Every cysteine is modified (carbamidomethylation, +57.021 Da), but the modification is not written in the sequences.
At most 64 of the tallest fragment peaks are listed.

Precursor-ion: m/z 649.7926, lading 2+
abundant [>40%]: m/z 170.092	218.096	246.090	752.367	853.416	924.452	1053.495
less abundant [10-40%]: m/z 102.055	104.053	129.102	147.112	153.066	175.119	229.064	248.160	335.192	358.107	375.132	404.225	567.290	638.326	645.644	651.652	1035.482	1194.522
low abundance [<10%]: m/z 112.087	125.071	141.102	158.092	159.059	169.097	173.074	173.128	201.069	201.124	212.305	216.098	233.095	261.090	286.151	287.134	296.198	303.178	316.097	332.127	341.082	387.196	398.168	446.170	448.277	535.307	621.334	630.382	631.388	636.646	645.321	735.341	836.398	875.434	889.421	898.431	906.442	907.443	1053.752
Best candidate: NMEATNAYTQR (confidence 0.99)
PTMs: none
Chemical formula: C52H83N17O20S
Intensity explained: 68%
Backbone bonds with an ion: 9 of 10
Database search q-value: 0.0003
Precursor neutral mass: 1297.571 Da
Order not fixed by the main ion series: N1-M2
Peak assignments:
ion	m/z
y1	175.119
y2	303.178
y3	404.225
y4	567.290
y5	638.326
y6	752.367
y7	853.416
y8	924.452
y9	1053.495
b2	246.090
b3	375.132
b4	446.170
y1-NH3	158.092
y2-NH3	286.151
y3-NH3	387.196
y6-NH3	735.341
y8-H2O	906.442
y9-H2O	1035.482
b2-NH3	229.064
b3-NH3	358.107
a2	218.096
int TN	216.098
int ME-CO	233.095
int ME	261.090
int ATN	287.134
int MEA	332.127
E immonium	102.055
M immonium	104.053
R-NH3 immonium	112.087
y8-H2O iso1	907.443

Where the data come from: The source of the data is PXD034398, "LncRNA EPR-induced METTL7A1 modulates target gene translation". This one is from Mus musculus. Digest: trypsin. Acquired on Q Exactive.